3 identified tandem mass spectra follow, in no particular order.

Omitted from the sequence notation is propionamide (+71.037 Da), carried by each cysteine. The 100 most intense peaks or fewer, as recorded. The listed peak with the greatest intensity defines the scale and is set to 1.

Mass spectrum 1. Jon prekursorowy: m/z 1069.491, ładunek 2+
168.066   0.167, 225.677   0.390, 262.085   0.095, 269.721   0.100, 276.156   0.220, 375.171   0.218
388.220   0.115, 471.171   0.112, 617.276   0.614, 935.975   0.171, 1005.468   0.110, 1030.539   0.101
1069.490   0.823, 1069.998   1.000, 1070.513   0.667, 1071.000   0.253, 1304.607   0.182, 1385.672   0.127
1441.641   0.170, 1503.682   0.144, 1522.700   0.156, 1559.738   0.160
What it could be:
1. AETFTFHADICTLPEDEK, 90%
Formula: C94H140N22O33S
Bond coverage: 5 of 17
Marked peaks: 276.156 (y2), 471.171 (int PEDE), 617.276 (y5), 1005.468 (y8), 1069.490 (parent++), 1069.998 (parent++ isotope), 1304.607 (y11), 1441.641 (y12), 1503.682 (b13-H2O)

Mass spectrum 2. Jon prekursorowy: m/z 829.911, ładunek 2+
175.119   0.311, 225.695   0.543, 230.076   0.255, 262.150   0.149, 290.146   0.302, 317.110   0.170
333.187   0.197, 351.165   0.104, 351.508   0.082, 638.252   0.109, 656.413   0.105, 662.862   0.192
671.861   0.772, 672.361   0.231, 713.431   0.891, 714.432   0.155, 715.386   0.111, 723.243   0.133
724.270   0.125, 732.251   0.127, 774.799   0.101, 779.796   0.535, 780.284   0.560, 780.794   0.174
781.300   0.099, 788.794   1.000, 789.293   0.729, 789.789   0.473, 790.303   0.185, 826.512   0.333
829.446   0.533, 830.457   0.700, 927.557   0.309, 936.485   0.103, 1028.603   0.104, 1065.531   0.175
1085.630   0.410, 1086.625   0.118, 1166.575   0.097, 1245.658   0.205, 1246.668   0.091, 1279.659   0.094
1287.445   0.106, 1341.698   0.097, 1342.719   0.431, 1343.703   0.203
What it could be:
1. NDSPCGSTIGPILASR, 99%
Formula: C68H115N21O25S
Bond coverage: 10 of 15
Marked peaks: 175.119 (y1), 230.076 (b2), 262.150 (y2), 317.110 (b3), 333.187 (y3), 656.413 (y6), 662.862 (y13-H2O++), 671.861 (y13++), 672.361 (y13++ isotope), 713.431 (y7), 714.432 (y7 isotope), 715.386 (y14++), 732.251 (b7), 826.512 (y8), 927.557 (y9), 1245.658 (y12), 1246.668 (y12 isotope), 1342.719 (y13)

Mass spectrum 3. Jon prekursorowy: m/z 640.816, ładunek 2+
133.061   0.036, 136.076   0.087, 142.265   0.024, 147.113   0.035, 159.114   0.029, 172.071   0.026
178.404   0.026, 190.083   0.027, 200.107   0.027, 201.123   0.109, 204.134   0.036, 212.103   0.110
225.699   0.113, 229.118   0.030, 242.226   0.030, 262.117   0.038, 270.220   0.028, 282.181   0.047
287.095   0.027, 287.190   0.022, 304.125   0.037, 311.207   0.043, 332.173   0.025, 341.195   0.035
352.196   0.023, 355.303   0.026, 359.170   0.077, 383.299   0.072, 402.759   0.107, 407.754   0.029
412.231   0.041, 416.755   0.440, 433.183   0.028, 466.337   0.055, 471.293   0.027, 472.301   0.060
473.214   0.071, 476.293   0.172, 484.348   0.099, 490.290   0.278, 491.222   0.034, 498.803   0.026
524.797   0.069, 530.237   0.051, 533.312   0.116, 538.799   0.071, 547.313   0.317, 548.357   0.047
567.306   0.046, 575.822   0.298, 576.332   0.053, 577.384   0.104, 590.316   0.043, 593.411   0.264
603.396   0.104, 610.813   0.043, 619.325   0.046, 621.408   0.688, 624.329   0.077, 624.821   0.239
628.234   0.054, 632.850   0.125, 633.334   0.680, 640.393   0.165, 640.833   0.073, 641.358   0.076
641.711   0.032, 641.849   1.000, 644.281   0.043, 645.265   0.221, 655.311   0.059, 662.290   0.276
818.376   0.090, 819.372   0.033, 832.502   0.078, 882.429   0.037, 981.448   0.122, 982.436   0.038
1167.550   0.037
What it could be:
1. ISVYYNEAHGK, 90%
Formula: C58H85N15O18
Bond coverage: 9 of 10
Marked peaks: 136.076 (imm. Y), 147.113 (y1), 201.123 (b2), 204.134 (y2), 282.181 (b3-H2O), 341.195 (y3), 412.231 (y4), 491.222 (y8++), 655.311 (y6), 818.376 (y7), 981.448 (y8), 1167.550 (y10)

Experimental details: The protease here was trypsin. The peptide ions were fragmented by HCD; the mass spectrometer was Orbitrap Exploris 240.